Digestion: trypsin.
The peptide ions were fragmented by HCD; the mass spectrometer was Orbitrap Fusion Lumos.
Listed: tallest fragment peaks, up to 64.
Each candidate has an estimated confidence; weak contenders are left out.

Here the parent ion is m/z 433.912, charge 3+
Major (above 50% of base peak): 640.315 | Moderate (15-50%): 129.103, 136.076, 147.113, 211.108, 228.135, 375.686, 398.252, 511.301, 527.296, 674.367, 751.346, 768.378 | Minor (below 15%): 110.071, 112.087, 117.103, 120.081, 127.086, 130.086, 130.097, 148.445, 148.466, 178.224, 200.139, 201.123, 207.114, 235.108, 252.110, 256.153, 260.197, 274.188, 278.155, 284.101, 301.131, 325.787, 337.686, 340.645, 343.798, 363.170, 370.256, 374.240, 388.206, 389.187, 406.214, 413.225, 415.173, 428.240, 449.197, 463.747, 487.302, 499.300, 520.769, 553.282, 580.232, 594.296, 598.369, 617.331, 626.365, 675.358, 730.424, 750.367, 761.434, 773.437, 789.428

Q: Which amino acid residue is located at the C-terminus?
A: The residue is lysine (K).

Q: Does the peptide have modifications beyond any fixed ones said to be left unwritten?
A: No.

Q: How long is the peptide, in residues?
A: Number of residues: 11.

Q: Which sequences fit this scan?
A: {"RIGAEVYHNLK": "secure, 99%"}

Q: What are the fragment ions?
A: 147.11 y1; 260.20 y2; 374.24 y3; 511.30 y4; 256.15 y4²⁺; 674.37 y5; 337.69 y5²⁺; 773.44 y6; 398.25 b4; 527.30 b5; 626.37 b6; 789.43 b7; 463.75 b8²⁺; 520.77 b9²⁺; 129.10 y1-H2O; 130.09 y1-NH3; 127.09 b2-NH3²⁺; 370.26 a4; 499.30 a5; 598.37 a6; 761.43 a7; 428.24 precursor-NH3³⁺; 415.17 int. YHN; 110.07 immonium H; 112.09 immonium R-NH3; 136.08 immonium Y

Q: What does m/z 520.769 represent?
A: That's b9²⁺ at m/z 520.769, in other words the first 9 residues (RIGAEVYHN), charge 2+.